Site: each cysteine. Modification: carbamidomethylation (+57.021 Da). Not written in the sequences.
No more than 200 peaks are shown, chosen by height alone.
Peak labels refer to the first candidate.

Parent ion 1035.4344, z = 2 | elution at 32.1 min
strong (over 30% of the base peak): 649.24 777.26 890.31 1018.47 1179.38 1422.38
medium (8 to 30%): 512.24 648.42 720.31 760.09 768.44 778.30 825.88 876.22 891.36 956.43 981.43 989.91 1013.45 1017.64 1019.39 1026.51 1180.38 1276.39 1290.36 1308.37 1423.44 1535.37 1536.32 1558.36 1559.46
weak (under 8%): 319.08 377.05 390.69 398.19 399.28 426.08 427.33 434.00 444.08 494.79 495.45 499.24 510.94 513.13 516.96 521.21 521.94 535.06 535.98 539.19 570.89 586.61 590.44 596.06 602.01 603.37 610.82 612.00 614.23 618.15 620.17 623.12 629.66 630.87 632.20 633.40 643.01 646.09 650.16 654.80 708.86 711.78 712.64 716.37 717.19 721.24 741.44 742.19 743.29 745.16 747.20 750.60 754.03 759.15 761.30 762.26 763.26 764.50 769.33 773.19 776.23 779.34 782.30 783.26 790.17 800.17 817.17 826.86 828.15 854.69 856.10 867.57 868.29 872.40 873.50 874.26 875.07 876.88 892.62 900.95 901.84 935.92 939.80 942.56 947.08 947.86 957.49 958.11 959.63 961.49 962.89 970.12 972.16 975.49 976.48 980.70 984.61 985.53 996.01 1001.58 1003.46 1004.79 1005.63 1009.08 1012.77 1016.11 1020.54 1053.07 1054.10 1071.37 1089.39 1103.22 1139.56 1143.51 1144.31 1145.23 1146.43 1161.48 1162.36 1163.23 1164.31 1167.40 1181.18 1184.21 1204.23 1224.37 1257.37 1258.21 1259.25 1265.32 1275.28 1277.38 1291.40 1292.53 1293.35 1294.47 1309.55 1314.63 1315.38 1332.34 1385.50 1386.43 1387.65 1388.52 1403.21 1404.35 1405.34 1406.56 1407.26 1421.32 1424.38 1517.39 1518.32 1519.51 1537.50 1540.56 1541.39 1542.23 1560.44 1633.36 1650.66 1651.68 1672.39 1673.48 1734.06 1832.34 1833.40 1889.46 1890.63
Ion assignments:
398.19,y3 +CGR[Label:13C(6)]
512.24,y4 +N
649.24,y5 +H
720.31,y6 +A
777.26,y7 +G
890.31,y8 +I
1179.38,y10 +CE
1308.37,y11 +E
654.80,y11^2+
1422.38,y12 +N
1535.37,y13 +I
768.44,y13^2+
1650.66,y14 +D
825.88,y14^2+
876.22,y15^2+ +T
956.43,y16^2+ +C
535.06,b5
648.42,b6 +I
762.26,b7 +N
1293.35,b11
1558.36,b14 +GAH
632.20,y5-NH3
760.09,y7-NH3
1161.48,y10-H2O
1290.36,y11-H2O
516.96,b5-H2O
745.16,b7-NH3
1163.23,b10-NH3
1275.28,b11-H2O
1276.39,b11-NH3
1332.34,b12-H2O
1540.56,b14-H2O
1026.51,precursor-H2O^2+
513.13,y4 isotope
535.98,b5 isotope
650.16,y5 isotope
721.24,y6 isotope
778.30,y7 isotope
1164.31,b10-NH3 isotope
1277.38,b11-NH3 isotope
1294.47,b11 isotope
1309.55,y11 isotope
1423.44,y12 isotope
1536.32,y13 isotope
1559.46,b14 isotope
1651.68,y14 isotope
Best candidate: TGCTDINECEIGAHNCGR[Label:13C(6)] - 0.99
Modifications: a heavy SILAC label on R18; Intensity explained: 56%; Bond coverage: 13 of 17; Source protein: Fibrillin-1 (Fbn1, Q61554); Observed mass: 2068.854 Da

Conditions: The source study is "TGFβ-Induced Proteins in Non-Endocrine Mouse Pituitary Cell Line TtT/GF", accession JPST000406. The biological material was derived from Mus musculus. Recorded for this sample: strain: TtT/GF; material: cultured cells; silac mix: vehicle (light) and SB431542 TGFβ receptor I inhibitor (heavy); fraction: fraction 5. Proteins were proteolysed with trypsin. Note that the instrument was LTQ Orbitrap. Fragments were measured at unit resolution, so match them within 0.5 m/z.